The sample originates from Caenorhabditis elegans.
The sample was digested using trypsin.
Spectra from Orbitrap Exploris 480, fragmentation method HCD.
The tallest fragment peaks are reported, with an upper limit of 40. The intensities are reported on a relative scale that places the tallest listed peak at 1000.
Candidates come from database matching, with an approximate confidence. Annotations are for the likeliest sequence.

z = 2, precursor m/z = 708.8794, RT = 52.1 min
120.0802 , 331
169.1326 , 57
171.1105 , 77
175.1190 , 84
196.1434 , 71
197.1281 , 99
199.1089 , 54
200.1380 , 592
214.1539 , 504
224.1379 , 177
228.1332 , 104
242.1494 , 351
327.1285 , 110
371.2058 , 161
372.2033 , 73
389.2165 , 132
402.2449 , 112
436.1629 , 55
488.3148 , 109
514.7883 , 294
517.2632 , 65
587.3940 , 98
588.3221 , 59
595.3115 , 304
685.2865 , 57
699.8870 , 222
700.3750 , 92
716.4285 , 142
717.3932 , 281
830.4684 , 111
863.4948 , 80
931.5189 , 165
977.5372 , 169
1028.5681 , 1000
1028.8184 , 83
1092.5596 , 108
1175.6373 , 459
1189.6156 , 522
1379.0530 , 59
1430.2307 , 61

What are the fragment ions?
175.12  y1
488.31  y4
716.43  y6
863.49  y7
977.54  y8
1092.56  y9
1189.62  y10
595.31  y10++
228.13  b2
200.14  a2
327.13  internal PDN
120.08  immonium F

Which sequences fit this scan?
NLPDNFEVSLIR
Estimated confidence: 0.99